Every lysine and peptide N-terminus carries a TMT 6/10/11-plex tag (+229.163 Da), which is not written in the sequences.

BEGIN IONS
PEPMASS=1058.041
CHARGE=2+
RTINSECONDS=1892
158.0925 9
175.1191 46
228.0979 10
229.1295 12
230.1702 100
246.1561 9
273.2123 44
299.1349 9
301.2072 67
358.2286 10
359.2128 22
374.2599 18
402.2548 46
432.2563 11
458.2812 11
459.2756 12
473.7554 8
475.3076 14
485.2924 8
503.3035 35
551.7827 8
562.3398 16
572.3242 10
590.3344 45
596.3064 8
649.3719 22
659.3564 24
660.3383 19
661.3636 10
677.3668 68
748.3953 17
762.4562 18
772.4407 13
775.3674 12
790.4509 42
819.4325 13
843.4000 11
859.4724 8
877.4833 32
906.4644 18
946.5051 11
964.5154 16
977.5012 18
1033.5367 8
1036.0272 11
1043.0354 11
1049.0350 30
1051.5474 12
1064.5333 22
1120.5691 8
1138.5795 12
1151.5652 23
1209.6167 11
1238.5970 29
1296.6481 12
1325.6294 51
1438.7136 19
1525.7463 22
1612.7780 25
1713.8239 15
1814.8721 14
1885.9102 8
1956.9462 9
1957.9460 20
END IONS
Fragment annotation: y1 at 175.1191, y2 at 246.1561, y4 at 432.2563, y7 at 661.3636, y8 at 748.3953, y9 at 819.4325, y10 at 906.4644, y11 at 977.5012, y12 at 1064.5333, y13 at 1151.5652, y14 at 1238.5970, y15 at 1325.6294, y16 at 1438.7136, y19 at 1713.8239, y20 at 1814.8721, b1 at 301.2072, b2 at 402.2548, b3 at 503.3035, b4 at 590.3344, b5 at 677.3668, b6 at 790.4509, b7 at 877.4833, b8 at 964.5154, b9 at 1051.5474, b10 at 1138.5795, b11 at 1209.6167, b12 at 1296.6481, b15 at 1525.7463, b16 at 1612.7780, y1-NH3 at 158.0925, y2-NH3 at 229.1295, b3-H2O at 485.2924, b4-H2O at 572.3242, b5-H2O at 659.3564, b6-H2O at 772.4407, b7-H2O at 859.4724, b8-H2O at 946.5051, b9-H2O at 1033.5367, b10-H2O at 1120.5691, a1 at 273.2123, a2 at 374.2599, a3 at 475.3076, a4 at 562.3398, a5 at 649.3719, a6 at 762.4562, precursor-H2O²⁺ at 1049.0350, intact tag at 230.1702
Likeliest peptide: ATTSSLSSSSASASASASVAR, 99%
Chemical formula: C81[13C]4H148N25[15N]O36 | Calculated mass: 2114.0654 Da | Backbone bonds with an ion: 19 of 20 | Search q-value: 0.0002 | Taxon: Drosophila melanogaster | Neutral mass: 2114.067 Da | Residues whose order the peaks leave open: S18-V19

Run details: The sample was sourced from Drosophila melanogaster. The sample: run type: fraction series; strain: w1118; material: thorax (skeletal muscle), male; mixed conditions: age 1 week and 8 weeks; fraction: 13. Proteolysis was carried out with trypsin. MS instrument: Orbitrap Fusion | fragmentation: HCD.